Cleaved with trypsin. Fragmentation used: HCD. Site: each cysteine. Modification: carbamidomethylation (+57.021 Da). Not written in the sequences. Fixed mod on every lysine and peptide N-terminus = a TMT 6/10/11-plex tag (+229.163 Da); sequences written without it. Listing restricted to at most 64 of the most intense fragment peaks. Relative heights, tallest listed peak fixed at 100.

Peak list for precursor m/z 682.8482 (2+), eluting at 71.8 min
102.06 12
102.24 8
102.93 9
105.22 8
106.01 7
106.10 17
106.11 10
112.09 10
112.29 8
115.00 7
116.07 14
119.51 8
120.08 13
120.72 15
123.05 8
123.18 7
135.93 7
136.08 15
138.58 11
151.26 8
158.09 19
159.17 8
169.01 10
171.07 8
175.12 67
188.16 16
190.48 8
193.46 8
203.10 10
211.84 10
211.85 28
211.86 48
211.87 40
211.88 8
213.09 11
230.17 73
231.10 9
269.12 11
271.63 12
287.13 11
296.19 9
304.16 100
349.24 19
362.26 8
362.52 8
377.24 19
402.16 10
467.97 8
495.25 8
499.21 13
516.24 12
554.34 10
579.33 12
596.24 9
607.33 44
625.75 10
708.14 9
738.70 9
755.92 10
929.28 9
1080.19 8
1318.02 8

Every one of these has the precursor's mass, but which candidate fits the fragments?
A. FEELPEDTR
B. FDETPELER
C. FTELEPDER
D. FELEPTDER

FTELEPDER, labeled C. Number of matched b and y ions: 2 for A, 3 for B, 5 for C and 3 for D.

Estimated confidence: 98%
Fragment ions: 175.12: y1, 304.16: y2, 516.24: y4, 377.24: b1, 607.33: b3, 158.09: y1-NH3, 287.13: y2-NH3, 402.16: y3-NH3, 499.21: y4-NH3, 349.24: a1, 579.33: a3, 102.06: immonium E, 112.09: immonium R-NH3, 120.08: immonium F, 230.17: tag ion